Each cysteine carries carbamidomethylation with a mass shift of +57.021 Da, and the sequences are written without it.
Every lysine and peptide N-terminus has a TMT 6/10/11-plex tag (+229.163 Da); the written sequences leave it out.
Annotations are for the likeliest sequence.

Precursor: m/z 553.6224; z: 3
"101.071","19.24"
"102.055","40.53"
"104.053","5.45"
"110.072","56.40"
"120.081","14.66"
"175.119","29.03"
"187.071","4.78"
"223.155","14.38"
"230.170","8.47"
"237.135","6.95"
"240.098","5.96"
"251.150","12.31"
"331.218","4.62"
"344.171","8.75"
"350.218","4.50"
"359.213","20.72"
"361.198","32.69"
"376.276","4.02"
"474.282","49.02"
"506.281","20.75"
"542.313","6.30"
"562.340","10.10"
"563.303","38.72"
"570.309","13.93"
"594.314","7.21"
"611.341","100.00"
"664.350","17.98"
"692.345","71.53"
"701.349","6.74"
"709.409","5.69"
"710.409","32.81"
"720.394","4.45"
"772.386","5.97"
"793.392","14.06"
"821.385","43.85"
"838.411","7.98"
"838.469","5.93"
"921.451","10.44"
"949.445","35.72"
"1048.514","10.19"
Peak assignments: {"175.119": "y1 +R", "361.198": "y2 +W", "474.282": "y3 +I", "611.341": "y4 +H", "710.409": "y5 +V", "838.469": "y6 +Q", "359.213": "b1 +E", "506.281": "b2 +F", "563.303": "b3 +G", "692.345": "b4 +E", "821.385": "b5 +E", "949.445": "b6 +Q", "1048.514": "b7 +V", "344.171": "y2-NH3", "594.314": "y4-NH3", "331.218": "a1", "664.350": "a4", "793.392": "a5", "921.451": "a6", "187.071": "internal GE", "223.155": "internal HI-CO", "237.135": "internal VH", "251.150": "internal HI", "350.218": "internal VHI", "101.071": "Q immonium", "102.055": "E immonium", "110.072": "H immonium", "120.081": "F immonium", "230.170": "intact tag"}
Best match: EFGEEQVHIWR - firm
Theoretical neutral mass: 1657.8415 Da
Intensity explained: 91%
Bond coverage: 10 of 10
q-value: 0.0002
Observed mass: 1657.845 Da
Order not fixed by the main ion series: none

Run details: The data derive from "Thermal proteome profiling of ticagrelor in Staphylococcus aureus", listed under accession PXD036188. The analysed material came from Staphylococcus aureus. Recorded for this sample: tmt mix: ticagrelor doses and temperatures (2D thermal proteome profiling). The proteins had been digested by trypsin. What were the spectra measured on? Q Exactive.